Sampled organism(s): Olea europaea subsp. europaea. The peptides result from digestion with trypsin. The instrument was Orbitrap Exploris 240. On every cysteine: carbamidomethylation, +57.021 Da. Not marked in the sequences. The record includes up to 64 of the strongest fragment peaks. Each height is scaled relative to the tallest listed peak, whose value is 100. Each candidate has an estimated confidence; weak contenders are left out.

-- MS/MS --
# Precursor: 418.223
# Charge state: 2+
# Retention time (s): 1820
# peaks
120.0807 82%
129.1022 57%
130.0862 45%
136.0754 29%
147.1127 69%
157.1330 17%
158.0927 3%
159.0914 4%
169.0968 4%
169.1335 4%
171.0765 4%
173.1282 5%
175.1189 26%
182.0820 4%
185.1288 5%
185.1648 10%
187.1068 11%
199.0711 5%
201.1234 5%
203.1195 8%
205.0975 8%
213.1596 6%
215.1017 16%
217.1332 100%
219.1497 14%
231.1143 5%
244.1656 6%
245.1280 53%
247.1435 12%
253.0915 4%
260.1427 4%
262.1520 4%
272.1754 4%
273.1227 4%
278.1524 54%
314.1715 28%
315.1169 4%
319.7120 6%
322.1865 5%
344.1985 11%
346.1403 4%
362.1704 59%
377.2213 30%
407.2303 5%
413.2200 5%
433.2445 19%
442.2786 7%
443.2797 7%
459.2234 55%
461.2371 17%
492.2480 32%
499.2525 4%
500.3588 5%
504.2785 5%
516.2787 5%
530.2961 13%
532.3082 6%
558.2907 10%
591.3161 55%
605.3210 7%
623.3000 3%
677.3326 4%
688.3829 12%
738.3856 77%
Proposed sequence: PFVDVMK - 0.99
Elemental formula: C39H62N8O10S; Matched intensity: 77%; Protein: Fructose-bisphosphate aldolase (OLEA9_A031108, A0A8S0R4B0); Measured neutral mass: 834.431 Da; Residues whose order the peaks leave open: none
Assigned peaks: 147.1127 = y1; 278.1524 = y2; 377.2213 = y3; 492.2480 = y4; 591.3161 = y5; 738.3856 = y6; 245.1280 = b2; 344.1985 = b3; 459.2234 = b4; 558.2907 = b5; 129.1022 = y1-H2O; 130.0862 = y1-NH3; 260.1427 = y2-H2O; 217.1332 = a2; 530.2961 = a5; 187.1068 = int VD-CO; 203.1195 = int VM-CO; 215.1017 = int VD; 219.1497 = int FV-CO; 231.1143 = int VM; 247.1435 = int FV; 314.1715 = int VDV; 346.1403 = int DVM; 362.1704 = int FVD; 461.2371 = int FVDV; 120.0807 = imm(F)